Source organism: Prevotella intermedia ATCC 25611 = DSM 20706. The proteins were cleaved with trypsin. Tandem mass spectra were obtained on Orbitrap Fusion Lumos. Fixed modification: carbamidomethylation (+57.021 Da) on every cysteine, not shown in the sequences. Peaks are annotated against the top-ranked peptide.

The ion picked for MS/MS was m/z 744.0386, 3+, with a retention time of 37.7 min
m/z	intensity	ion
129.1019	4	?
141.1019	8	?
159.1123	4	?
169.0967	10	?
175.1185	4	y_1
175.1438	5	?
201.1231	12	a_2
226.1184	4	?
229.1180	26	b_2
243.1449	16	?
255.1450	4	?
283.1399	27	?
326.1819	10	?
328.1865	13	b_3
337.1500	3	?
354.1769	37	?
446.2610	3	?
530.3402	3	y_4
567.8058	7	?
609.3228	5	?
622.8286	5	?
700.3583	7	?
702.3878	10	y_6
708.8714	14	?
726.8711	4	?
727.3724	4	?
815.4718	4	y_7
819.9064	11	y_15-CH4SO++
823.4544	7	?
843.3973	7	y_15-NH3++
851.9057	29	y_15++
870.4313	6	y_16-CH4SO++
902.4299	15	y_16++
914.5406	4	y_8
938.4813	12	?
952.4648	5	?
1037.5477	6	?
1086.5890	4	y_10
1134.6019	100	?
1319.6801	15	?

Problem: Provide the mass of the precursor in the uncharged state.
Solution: The expression (m/z − 1.00728) × 3 evaluates to 2229.094 Da.

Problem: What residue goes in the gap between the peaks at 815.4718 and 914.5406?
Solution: The spacing comes out at 99.0688. That corresponds to valine (V), residue mass 99.0684.

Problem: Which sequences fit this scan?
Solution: VEVVTPEENM(ox)GDVIGDLNKR (99%)

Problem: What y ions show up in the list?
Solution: y1, y4, y6, y7, y8, y10, y15 and y16.